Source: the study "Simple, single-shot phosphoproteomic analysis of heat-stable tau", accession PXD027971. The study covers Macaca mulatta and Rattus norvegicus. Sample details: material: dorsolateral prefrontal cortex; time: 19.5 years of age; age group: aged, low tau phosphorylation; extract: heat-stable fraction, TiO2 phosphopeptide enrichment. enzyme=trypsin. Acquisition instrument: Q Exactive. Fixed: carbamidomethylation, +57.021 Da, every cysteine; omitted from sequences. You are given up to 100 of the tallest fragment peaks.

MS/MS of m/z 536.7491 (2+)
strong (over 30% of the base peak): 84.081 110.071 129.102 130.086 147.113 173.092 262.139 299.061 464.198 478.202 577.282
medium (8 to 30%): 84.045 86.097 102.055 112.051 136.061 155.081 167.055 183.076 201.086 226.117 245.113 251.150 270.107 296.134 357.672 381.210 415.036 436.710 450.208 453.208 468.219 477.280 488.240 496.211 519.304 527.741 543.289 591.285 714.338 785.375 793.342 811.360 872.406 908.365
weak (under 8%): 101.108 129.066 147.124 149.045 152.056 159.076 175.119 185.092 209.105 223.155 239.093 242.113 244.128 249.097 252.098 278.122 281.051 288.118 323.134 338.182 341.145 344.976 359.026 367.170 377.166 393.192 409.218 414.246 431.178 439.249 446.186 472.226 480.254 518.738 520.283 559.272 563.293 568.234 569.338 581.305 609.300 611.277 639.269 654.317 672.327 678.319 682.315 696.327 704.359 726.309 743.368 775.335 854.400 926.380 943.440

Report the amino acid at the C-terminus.
K, lysine.

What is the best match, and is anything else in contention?
EASAHISDDK
Est. probability: 0.99

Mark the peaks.
262.139 [y2] | 84.081 [immonium K-NH3] | 129.102 [y1-H2O] | 147.113 [y1] | 464.198 [y4] | 110.071 [immonium H] | 478.202 [b5-H2O] | 173.092 [a2] | 577.282 [y5] | 130.086 [y1-NH3] | 714.338 [y6] | 102.055 [a1] | 527.741 [p-H2O^2] | 872.406 [y8] | 496.211 [b5] | 793.342 [b8-H2O] | 201.086 [b2] | 357.672 [y6^2] | 453.208 [internal HISD] | 183.076 [b2-H2O] | 251.150 [internal HI] | 84.045 [immonium E-H2O] | 296.134 [internal SAH] | 270.107 [b3-H2O] | 591.285 [b6-H2O] | 811.360 [b8] | 245.113 [y2-NH3] | 436.710 [y8^2] | 908.365 [b9-H2O] | 785.375 [y7] | 468.219 [a5] | 86.097 [immonium L/I] | 409.218 [internal SAHI] | 101.108 [immonium K] | 223.155 [internal HI-CO] | 244.128 [y2-H2O] | 609.300 [b6] | 288.118 [b3] | 377.166 [y3] | 472.226 [y9^2] | 926.380 [b9] | 341.145 [b4-H2O] | 854.400 [y8-H2O] | 678.319 [b7-H2O] | 581.305 [a6] | 209.105 [internal AH] | 278.122 [internal SAH-H2O] | 393.192 [y7^2] | 943.440 [y9] | 559.272 [y5-H2O] | 696.327 [b7] | 159.076 [internal AS] | 367.170 [internal ASAH] | 446.186 [y4-H2O] | 431.178 [internal ISDD] | 338.182 [internal HIS]

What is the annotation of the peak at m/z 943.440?
The peak at m/z 943.440 belongs to y9, i.e. the last 9 residues (ASAHISDDK), charge 1+.

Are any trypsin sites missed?
None.

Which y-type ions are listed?
y1, y2, y3, y4, y5, y6, y7, y8 and y9.